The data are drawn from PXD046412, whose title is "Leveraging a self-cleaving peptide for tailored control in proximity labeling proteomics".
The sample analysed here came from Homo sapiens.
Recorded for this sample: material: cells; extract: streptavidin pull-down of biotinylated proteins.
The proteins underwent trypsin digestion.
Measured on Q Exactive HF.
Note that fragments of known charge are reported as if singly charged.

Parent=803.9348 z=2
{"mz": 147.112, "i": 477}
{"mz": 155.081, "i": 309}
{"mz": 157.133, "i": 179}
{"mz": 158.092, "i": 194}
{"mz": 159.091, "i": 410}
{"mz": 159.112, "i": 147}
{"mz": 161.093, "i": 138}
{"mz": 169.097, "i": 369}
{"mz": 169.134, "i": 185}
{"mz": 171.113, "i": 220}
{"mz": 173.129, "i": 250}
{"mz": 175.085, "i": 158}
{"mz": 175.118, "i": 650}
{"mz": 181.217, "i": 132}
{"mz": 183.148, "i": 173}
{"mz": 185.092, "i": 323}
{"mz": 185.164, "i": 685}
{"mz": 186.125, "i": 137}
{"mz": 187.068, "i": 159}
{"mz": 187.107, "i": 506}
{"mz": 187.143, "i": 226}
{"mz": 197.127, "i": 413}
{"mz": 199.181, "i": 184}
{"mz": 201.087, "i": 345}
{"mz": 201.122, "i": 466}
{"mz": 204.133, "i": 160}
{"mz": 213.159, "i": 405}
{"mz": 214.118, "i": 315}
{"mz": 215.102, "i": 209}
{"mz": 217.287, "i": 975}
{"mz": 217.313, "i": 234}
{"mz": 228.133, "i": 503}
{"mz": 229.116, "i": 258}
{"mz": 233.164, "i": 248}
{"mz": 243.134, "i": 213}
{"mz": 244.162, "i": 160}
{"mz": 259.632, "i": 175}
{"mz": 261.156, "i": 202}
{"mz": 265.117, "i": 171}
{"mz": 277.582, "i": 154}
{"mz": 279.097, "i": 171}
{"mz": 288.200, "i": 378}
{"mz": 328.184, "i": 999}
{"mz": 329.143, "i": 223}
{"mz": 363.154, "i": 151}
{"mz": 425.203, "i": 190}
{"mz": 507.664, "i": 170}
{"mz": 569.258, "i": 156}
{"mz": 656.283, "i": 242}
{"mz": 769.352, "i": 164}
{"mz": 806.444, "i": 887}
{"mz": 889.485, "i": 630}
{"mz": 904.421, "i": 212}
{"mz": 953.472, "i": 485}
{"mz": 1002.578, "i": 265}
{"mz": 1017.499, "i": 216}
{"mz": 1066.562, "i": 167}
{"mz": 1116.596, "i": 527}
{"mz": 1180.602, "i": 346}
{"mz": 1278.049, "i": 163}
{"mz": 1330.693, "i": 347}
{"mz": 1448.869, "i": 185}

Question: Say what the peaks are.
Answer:
y1-17	158.092
y1	175.118
a2	185.164
b2	213.159
y2	288.200
b3	328.184
int DVN	329.143
y7	806.444
y8-64	889.485
y8	953.472
y9	1066.562
y10	1180.602
y12-64	1330.693

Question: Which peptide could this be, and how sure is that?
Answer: VLDVNLM[Oxidation]GTFNVIR [firm]

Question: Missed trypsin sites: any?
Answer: No, none.

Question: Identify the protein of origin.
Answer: 3-hydroxyacyl-CoA dehydrogenase type-2 (HSD17B10, Q99714), residues 117 to 130.

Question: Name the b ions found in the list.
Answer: b2 and b3.